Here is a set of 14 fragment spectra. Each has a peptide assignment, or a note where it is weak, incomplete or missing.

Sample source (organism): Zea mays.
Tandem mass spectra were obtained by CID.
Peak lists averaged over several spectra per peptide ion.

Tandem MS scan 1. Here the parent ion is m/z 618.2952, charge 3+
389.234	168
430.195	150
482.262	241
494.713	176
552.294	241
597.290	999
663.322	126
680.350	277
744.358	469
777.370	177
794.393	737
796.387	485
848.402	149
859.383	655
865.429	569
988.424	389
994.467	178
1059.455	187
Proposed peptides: {"DRPLDFDEANQYLEK": 0.99}
Chemical formula: C81H121N21O29
Theoretical neutral mass: 1851.8639 Da
Order taken from the database: D1-L4, L13-K15
Assignments:
389.234	y3 +LEK
552.294	y4 +Y
680.350	y5 +Q
794.393	y6 +N
865.429	y7 +A
994.467	y8 +E
482.262	b4
597.290	b5 +D
744.358	b6 +F
859.383	b7 +D
430.195	b7²⁺
988.424	b8 +E
494.713	b8²⁺
1059.455	b9 +A
663.322	y5-NH3
777.370	y6-NH3
848.402	y7-NH3

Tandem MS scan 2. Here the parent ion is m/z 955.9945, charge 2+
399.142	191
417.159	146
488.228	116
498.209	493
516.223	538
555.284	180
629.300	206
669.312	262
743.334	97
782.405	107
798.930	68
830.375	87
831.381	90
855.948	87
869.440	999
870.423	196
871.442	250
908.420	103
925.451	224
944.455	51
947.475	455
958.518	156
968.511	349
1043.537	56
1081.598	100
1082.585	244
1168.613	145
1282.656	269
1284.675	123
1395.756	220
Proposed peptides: {"AEDTVINSLVSINVDGHK": 0.99}
Chemical formula: C81H135N23O30
Theoretical neutral mass: 1909.9745 Da
Order taken from the database: A1-E2, D3-T4, V14-K18
Assignments:
555.284	y5
669.312	y6 +N
782.405	y7 +I
869.440	y8 +S
968.511	y9 +V
1081.598	y10 +L
1168.613	y11 +S
1282.656	y12 +N
1395.756	y13 +I
855.948	y16²⁺ +DTV
417.159	b4
516.223	b5 +V
629.300	b6 +I
743.334	b7 +N
830.375	b8 +S
399.142	b4-H2O
498.209	b5-H2O
925.451	b9-H2O
488.228	a5
947.475	parent-NH3²⁺
831.381	b8 13C

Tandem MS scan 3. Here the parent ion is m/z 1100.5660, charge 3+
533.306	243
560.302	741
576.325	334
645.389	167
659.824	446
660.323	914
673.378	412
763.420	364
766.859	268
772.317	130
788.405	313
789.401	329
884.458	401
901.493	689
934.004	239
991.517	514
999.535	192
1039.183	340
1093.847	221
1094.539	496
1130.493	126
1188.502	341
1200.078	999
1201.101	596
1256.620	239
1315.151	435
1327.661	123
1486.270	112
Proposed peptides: {"AIFDLLDIPLYHGWIVDPQDTETATAIGSK": 0.90}
Chemical formula: C152H231N35O47
Theoretical neutral mass: 3298.6762 Da
Order taken from the database: A1-I2, F3-L5, P9-I15, P18-A24, T25-K30
Assignments:
576.325	y6
659.824	y13²⁺
766.859	y15²⁺ +VD
1200.078	y22²⁺
1256.620	y23²⁺ +I
1039.183	y28³⁺
560.302	b5
673.378	b6 +L
788.405	b7 +D
901.493	b8 +I
884.458	b15²⁺
934.004	b16²⁺ +V
991.517	b17²⁺ +D
645.389	a6
1094.539	parent-H2O³⁺

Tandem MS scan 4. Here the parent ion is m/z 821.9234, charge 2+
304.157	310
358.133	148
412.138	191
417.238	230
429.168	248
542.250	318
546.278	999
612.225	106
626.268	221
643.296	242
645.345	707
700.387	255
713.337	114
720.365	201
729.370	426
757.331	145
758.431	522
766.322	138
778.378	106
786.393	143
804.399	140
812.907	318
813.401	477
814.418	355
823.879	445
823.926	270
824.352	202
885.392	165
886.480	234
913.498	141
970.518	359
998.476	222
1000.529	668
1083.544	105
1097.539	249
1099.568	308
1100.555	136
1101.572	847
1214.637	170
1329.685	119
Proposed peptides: {"ANQDLTNQLVELER": 0.99}
Chemical formula: C68H115N21O26
Theoretical neutral mass: 1641.8322 Da
Order taken from the database: E13-R14
Assignments:
304.157	y2 +ER
417.238	y3 +L
546.278	y4 +E
645.345	y5 +V
758.431	y6 +L
886.480	y7 +Q
1000.529	y8 +N
1101.572	y9 +T
1214.637	y10 +L
1329.685	y11 +D
729.370	y12²⁺ +Q
786.393	y13²⁺ +N
429.168	b4
542.250	b5 +L
643.296	b6 +T
757.331	b7 +N
885.392	b8 +Q
998.476	b9 +L
1097.539	b10 +V
720.365	y12-H2O²⁺
412.138	b4-NH3
626.268	b6-NH3
812.907	parent-H2O²⁺
813.401	parent-NH3²⁺
358.133	int(NQD)

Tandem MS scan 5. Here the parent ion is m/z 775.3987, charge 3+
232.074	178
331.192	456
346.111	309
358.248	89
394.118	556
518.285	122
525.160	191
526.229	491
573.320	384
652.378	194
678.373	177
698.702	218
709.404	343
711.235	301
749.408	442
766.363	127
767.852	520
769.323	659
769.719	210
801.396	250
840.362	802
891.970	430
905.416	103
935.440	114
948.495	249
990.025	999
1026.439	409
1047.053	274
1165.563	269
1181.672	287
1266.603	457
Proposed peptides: {"C(cam)ANPVGNSLTEPYIVGHNLLR": 0.90}
Chemical formula: C101H162N30O31S
Theoretical neutral mass: 2323.1743 Da
Order taken from the database: C1-A2, P4-V5, G6-E11, P12-V15, N18-R21
Assignments:
652.378	y5
709.404	y6 +G
1181.672	y10
891.970	y16²⁺
990.025	y18²⁺ +PV
1047.053	y19²⁺ +N
232.074	b2 +C(cam)A
346.111	b3 +N
905.416	b17²⁺
769.719	parent-NH3³⁺

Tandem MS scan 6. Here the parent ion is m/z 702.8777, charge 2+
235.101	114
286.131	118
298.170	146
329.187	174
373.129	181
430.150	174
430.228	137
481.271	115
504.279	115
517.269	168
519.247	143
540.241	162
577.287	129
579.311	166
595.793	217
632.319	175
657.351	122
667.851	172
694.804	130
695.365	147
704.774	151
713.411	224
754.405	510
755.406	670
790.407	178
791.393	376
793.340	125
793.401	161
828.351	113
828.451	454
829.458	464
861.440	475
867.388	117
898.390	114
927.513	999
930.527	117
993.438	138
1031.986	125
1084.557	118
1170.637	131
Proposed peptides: {"AYGSVVDVATLGPR": 0.90}
Chemical formula: C62H101N17O20
Theoretical neutral mass: 1403.7409 Da
Order taken from the database: A1-Y2, G3-V5, A9-L11, G12-R14
Assignments:
329.187	y3 +GPR
713.411	y7
828.451	y8 +D
927.513	y9 +V
1170.637	y12 +GSV
235.101	b2 +AY
577.287	b6
791.393	b8 +DV
286.131	int(DVA)
829.458	y8 13C

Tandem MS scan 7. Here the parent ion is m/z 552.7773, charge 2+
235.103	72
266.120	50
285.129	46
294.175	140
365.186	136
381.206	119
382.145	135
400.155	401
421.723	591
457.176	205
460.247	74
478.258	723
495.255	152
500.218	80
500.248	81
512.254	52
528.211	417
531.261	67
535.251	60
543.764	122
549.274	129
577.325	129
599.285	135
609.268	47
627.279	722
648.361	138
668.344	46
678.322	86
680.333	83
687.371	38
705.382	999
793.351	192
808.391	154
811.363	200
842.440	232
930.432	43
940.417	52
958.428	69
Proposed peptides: {"DFHGAVPSFK": 0.99}
Chemical formula: C52H73N13O14
Theoretical neutral mass: 1103.5400 Da
Order taken from the database: none
Assignments:
294.175	y2 +FK
381.206	y3 +S
478.258	y4 +P
577.325	y5 +V
648.361	y6 +A
705.382	y7 +G
842.440	y8 +H
421.723	y8²⁺
495.255	y9²⁺ +F
400.155	b3 +DFH
457.176	b4 +G
528.211	b5 +A
627.279	b6 +V
811.363	b8 +PS
958.428	b9 +F
460.247	y4-H2O
687.371	y7-H2O
382.145	b3-H2O
609.268	b6-H2O
793.351	b8-H2O
940.417	b9-H2O
235.103	a2
500.218	a5
599.285	a6
930.432	a9
543.764	parent-H2O²⁺
266.120	int(HGA)
285.129	int(FH)
365.186	int(HGAV)

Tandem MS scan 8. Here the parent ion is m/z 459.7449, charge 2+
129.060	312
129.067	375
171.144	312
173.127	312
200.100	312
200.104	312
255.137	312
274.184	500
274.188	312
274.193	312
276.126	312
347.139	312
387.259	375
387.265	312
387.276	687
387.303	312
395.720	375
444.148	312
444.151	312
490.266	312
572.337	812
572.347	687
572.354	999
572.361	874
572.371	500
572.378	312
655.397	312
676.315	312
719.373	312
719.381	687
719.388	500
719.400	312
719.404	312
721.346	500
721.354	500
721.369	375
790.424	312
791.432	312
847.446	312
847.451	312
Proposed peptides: {"AGAM(ox)NALVR": 0.99}
Chemical formula: C37H67N13O12S
Theoretical neutral mass: 917.4753 Da
Order taken from the database: N5-A6, V8-R9
Assignments:
274.188	y2 +VR
387.276	y3 +L
572.354	y5 +NA
719.388	y6 +M(ox)
790.424	y7 +A
395.720	y7²⁺
847.446	y8 +G
129.067	b2 +AG
200.104	b3 +A
347.139	b4 +M(ox)
655.397	y6-CH4SO
444.151	b5-NH3
791.432	y7 13C

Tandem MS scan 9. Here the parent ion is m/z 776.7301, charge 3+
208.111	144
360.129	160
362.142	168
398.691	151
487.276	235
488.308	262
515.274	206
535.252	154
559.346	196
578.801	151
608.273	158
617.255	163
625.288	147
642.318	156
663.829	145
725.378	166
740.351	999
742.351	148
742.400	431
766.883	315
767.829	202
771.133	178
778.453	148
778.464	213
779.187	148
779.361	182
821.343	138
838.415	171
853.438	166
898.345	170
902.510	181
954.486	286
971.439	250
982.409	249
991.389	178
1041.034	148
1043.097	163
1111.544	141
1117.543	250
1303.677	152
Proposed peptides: {"AGATTLNIPDTVGYTLPYEFGK": 0.90}
Chemical formula: C107H162N24O34
Theoretical neutral mass: 2327.1685 Da
Order taken from the database: A1-L6, N7-I8, P9-D10, T11-G13, Y14-T15, P17-K22
Assignments:
740.351	y6
853.438	y7 +L
1117.543	y9 +YT
515.274	b6
742.400	b8 +NI
954.486	b10 +PD
625.288	y5-H2O
725.378	b8-NH3
487.276	a6

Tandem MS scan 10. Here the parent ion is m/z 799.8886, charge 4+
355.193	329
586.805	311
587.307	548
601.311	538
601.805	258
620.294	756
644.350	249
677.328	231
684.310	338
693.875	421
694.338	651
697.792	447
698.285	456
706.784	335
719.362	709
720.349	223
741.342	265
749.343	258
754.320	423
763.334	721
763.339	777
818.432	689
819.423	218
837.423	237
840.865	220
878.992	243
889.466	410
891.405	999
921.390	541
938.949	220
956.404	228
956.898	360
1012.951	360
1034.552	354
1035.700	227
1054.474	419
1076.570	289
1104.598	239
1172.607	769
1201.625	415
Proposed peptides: {"AC(cam)TVLGDHGGGGGEGSLWEALPSVAVVGGQSSGK": 0.60}
Assignments:
620.294	y7
719.362	y8 +V
818.432	y9 +V
889.466	y10 +A
1172.607	y13 +PSV
586.805	y13²⁺
706.784	b16²⁺
763.339	b17²⁺ +L
956.404	b20²⁺ +WEA
1012.951	b21²⁺ +L
697.792	b16-H2O²⁺
754.320	b17-H2O²⁺
355.193	int(PSVA)
698.285	b16-H2O²⁺ 13C
819.423	y9 13C
956.898	b20²⁺ 13C

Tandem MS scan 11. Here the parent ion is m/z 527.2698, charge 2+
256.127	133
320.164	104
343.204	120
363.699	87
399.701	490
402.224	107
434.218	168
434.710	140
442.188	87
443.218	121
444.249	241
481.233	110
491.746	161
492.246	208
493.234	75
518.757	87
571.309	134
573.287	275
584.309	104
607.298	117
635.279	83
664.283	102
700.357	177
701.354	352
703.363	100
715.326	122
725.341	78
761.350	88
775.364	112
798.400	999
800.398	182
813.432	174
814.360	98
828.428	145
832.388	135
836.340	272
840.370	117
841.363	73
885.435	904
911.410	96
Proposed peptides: {"APSPQETPAR": 0.99}
Chemical formula: C44H72N14O16
Theoretical neutral mass: 1052.5251 Da
Order taken from the database: P8-R10
Assignments:
343.204	y3 +PAR
444.249	y4 +T
573.287	y5 +E
701.354	y6 +Q
798.400	y7 +P
399.701	y7²⁺
885.435	y8 +S
443.218	y8²⁺
491.746	y9²⁺ +P
256.127	b3 +APS
481.233	b5 +PQ
434.218	y8-H2O²⁺
434.710	y8-NH3²⁺
518.757	parent-NH3²⁺
442.188	int(SPQE)

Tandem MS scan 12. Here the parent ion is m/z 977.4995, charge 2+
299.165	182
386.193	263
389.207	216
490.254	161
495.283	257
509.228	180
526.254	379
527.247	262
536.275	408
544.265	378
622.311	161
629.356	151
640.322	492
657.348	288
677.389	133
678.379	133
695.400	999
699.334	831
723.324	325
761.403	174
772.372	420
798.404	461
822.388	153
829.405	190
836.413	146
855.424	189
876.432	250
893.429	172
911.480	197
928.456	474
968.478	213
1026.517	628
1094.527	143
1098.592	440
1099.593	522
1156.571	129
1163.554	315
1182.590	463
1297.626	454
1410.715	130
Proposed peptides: {"ANLSSALDGVDIVYFDVR": 0.99}
Chemical formula: C87H136N22O29
Theoretical neutral mass: 1952.9844 Da
Order taken from the database: A1-L3, S5-A6, D16-R18
Assignments:
389.207	y3 +DVR
536.275	y4 +F
699.334	y5 +Y
798.404	y6 +V
911.480	y7 +I
1026.517	y8 +D
1182.590	y10 +GV
1297.626	y11 +D
1410.715	y12 +L
299.165	b3 +ANL
386.193	b4 +S
544.265	b6 +SA
657.348	b7 +L
772.372	b8 +D
829.405	b9 +G
928.456	b10 +V
1156.571	b12 +DI
876.432	y16-NH3²⁺
526.254	b6-H2O
527.247	b6-NH3
640.322	b7-NH3
629.356	a7
968.478	parent-H2O²⁺

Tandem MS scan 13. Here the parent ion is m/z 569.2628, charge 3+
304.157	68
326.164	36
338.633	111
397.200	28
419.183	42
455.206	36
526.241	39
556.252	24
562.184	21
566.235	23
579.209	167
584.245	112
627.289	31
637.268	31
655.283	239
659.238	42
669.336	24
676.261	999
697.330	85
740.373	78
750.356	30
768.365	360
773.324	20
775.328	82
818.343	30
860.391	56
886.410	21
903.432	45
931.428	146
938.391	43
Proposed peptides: {"APLDEEIYVPC(cam)DER": 0.99}
Chemical formula: C73H112N18O27S
Theoretical neutral mass: 1704.7665 Da
Order taken from the database: A1-D4, E13-R14
Assignments:
304.157	y2 +ER
419.183	y3 +D
579.209	y4 +C(cam)
676.261	y5 +P
338.633	y5²⁺
775.328	y6 +V
938.391	y7 +Y
397.200	b4
526.241	b5 +E
655.283	b6 +E
768.365	b7 +I
931.428	b8 +Y
562.184	y4-NH3
659.238	y5-NH3
637.268	b6-H2O
750.356	b7-H2O
627.289	a6
740.373	a7
903.432	a8
326.164	int(PLD)
455.206	int(PLDE)
584.245	int(PLDEE)
697.330	int(PLDEEI)

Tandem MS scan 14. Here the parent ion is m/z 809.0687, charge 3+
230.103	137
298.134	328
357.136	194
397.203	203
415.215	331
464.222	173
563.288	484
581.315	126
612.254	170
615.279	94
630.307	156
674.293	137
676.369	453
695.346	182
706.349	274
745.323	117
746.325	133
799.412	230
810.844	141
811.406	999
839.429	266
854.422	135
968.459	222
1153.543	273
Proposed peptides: {"DLSVIATEVSQEGQEYLVM(ox)AAR": 0.90}
Chemical formula: C103H169N27O38S
Theoretical neutral mass: 2424.1843 Da
Order taken from the database: D1-V4, I5-E12, G13-Q14, M19-R22
Assignments:
464.222	y4
563.288	y5 +V
676.369	y6 +L
839.429	y7 +Y
968.459	y8 +E
1153.543	y10 +GQ
415.215	b4
298.134	b3-H2O
397.203	b4-H2O
581.315	b6-H2O
811.406	b8-H2O